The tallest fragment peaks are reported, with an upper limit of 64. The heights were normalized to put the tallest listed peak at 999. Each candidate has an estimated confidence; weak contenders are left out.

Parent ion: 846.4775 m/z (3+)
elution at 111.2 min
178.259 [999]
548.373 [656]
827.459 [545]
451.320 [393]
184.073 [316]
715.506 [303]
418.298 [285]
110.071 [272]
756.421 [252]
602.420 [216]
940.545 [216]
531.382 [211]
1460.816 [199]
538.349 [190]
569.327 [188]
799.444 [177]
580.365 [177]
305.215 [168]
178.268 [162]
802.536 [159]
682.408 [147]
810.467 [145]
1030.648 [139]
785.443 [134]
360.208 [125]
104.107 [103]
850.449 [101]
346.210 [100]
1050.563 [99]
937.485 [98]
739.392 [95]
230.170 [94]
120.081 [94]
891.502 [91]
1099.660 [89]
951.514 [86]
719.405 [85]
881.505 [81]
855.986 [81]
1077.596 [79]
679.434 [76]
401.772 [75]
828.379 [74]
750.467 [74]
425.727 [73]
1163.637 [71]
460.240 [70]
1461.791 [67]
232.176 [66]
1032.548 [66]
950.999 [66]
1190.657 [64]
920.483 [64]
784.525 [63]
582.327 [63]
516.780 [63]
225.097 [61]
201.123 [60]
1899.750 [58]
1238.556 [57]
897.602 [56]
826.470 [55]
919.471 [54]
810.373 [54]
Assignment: [+304.2071]-LIALSIDSVEDHLAW[+31.9898]SK[+304.2071]
Match confidence: fairly confident
Bond coverage: 12 of 16; Taxon: Mus musculus; Measured neutral mass: 2536.411 Da; Residues the ladder does not order: I6-D7, S8-D11
Annotation: 827.459 = y4, 451.320 = y1, 715.506 = b4, 418.298 = b1, 110.071 = imm H, 756.421 = y3, 602.420 = b3, 940.545 = y5, 531.382 = b2, 1460.816 = b11, 538.349 = y2, 799.444 = b12^2+, 305.215 = cleaved tag, 802.536 = b5, 1030.648 = b7, 739.392 = y3-NH3, 891.502 = b14^2+, 1099.660 = b8-H2O, 855.986 = b13^2+, 1077.596 = y6, 784.525 = b5-H2O, 201.123 = internal LS, 897.602 = b6-H2O

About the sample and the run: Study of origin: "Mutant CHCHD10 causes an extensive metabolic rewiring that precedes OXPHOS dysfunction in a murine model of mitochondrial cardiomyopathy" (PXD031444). The sample was sourced from Mus musculus. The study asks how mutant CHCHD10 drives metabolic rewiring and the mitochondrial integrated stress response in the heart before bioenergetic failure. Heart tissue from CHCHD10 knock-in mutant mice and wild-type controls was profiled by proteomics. Recorded for this sample: material: heart. The proteins underwent trypsin digestion. The measurements used Orbitrap Fusion Lumos as the mass spectrometer and HCD for fragmentation.